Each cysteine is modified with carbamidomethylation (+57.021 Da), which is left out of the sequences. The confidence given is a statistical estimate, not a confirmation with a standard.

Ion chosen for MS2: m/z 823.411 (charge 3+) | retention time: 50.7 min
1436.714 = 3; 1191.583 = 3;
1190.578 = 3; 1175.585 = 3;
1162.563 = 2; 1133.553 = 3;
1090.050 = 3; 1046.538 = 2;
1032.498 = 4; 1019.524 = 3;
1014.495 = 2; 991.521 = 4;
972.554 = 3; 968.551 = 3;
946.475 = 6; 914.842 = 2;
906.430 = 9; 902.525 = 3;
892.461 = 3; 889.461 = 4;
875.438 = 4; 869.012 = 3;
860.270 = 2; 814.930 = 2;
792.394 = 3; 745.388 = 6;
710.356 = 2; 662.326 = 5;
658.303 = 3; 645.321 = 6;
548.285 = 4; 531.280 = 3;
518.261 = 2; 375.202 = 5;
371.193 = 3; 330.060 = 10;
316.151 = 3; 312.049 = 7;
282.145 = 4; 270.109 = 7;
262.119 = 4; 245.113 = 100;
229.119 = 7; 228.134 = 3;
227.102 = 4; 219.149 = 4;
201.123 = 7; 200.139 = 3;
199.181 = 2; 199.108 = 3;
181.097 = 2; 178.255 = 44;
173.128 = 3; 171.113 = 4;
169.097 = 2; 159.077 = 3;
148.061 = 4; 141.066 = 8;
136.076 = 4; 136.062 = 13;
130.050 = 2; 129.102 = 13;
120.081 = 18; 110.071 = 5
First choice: GTEPTTAFNLFVGNLNFNKSAPE
Assignment confidence: 99%
Chemical formula: C111H166N28O36
Calculated monoisotopic mass: 2467.2020 Da
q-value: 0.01
Order taken from the database: G1-T2, E3-A7, F8-L10, F11-V12, K19-S20
Matched peaks: 245.113 y2 | 120.081 immonium F | 906.430 y8 | 141.066 b2-H2O | 270.109 b3-H2O | 645.321 y6 | 375.202 int. FNL | 262.119 int. FN | 227.102 y2-H2O | 148.061 y1 | 1032.498 b10 | 171.113 int. PT-CO | 371.193 int. PTTA | 792.394 y7 | 159.077 b2 | 1191.583 y11+i | 531.280 y5 | 228.134 int. NL | 1190.578 y11 | 658.303 b7 | 200.139 int. NL-CO | 199.108 int. PT | 1019.524 y9 | 1436.714 y13 | 1133.553 y10 | 316.151 y3 | 710.356 y13-NH3²⁺ | 130.050 y1-H2O | 169.097 int. AP | 181.097 int. PT-H2O | 1014.495 b10-H2O | 518.261 int. PTTAF

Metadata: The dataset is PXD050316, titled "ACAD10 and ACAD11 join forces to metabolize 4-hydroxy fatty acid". The sample analysed here came from Homo sapiens. Sample details: material: cell lysate affinity pull-down; extract: anti-HA pull-down. Enzymatic digestion was performed using Glu-C. Acquired on Orbitrap Fusion Lumos with HCD.